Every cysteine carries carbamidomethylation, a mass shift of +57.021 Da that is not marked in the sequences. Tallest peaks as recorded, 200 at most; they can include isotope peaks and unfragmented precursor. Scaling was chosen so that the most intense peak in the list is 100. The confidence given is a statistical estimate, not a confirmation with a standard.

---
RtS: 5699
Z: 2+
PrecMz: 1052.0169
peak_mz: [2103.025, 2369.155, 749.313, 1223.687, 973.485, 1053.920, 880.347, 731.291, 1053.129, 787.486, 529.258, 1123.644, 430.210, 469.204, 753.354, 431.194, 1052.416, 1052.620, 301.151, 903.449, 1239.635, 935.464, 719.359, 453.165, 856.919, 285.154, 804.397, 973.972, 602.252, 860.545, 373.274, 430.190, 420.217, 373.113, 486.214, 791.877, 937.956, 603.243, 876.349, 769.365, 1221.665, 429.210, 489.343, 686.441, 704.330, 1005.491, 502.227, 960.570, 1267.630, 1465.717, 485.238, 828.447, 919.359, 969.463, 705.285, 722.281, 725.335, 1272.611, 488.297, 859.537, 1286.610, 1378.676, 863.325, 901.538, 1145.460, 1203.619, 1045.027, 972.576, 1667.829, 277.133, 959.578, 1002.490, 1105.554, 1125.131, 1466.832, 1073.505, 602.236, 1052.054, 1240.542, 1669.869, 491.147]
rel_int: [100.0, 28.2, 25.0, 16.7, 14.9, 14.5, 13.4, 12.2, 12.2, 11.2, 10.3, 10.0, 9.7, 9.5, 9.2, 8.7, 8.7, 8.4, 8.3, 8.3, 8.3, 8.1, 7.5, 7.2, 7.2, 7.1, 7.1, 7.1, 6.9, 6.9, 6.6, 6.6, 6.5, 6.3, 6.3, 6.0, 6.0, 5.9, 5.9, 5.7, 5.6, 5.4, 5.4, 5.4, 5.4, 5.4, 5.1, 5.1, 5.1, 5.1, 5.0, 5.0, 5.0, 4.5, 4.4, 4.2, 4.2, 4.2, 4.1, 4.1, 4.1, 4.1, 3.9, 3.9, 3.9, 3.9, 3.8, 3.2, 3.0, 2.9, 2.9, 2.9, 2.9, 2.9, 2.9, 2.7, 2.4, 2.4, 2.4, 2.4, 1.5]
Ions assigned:
488.297: y4
686.441: y6 +VV
787.486: y7 +T
959.578: y9 +TA
1223.687: y11 +TY
301.151: b4
430.190: b5 +E
602.236: b7 +GD
749.313: b8 +F
880.347: b9 +M
469.204: b6-H2O
731.291: b8-H2O
2103.025: p
Candidate: SAAAEGDFMTYTATVVEVLK, probability 0.90
Calculated mass: 2102.0242 Da; Error: -2.3 ppm; Intensity explained: 34%; Backbone bonds with an ion: 9 of 19; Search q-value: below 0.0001; Measured neutral mass: 2102.019 Da; Stretches of unproven order: S1-A4, G6-D7, T10-Y11, T12-A13, E17-K20

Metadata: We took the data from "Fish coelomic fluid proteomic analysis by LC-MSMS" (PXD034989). Digestion: trypsin. Note that the instrument was timsTOF Pro.